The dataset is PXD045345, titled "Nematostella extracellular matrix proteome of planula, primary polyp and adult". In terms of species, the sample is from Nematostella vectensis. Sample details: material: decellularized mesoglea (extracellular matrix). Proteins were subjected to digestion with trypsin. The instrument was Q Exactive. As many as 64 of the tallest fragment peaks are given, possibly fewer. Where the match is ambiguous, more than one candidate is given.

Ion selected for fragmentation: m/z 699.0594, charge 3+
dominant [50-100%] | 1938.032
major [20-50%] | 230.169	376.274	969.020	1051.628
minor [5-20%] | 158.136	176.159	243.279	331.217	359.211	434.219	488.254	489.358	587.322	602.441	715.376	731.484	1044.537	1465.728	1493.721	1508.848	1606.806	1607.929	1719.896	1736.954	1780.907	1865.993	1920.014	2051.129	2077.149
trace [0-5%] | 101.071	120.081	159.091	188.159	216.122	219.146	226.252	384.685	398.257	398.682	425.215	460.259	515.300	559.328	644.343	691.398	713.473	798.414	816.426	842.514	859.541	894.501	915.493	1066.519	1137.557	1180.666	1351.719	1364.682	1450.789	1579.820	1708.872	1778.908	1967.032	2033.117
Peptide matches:
1. (tmt)-EEVGATVEAVQELIK(tmt) + a sodium ion in place of a proton (+21.982 Da) (site open)	90%
Source protein: Spectrin beta chain (NEMVEDRAFT_v1g165235, A7S1C0)
Measured neutral mass: 2094.156 Da
Labelled peaks:
  101.071 Q immonium
  230.169 cleaved tag
  331.217 a1
  359.211 b1
  376.274 y1
  460.259 a2
  488.254 b2
  489.358 y2
  559.328 a3
  587.322 b3
  602.441 y3
  644.343 b4
  713.473 y4-18
  715.376 b5
  731.484 y4
  798.414 b6-18
  816.426 b6
  842.514 y5-17
  859.541 y5
  915.493 b7
  1066.519 b8
  1137.557 b9
  1180.666 y8
  1364.682 b11
  1465.728 a12
  1493.721 b12
  1508.848 y12
  1606.806 b13
  1719.896 b14
  1736.954 y14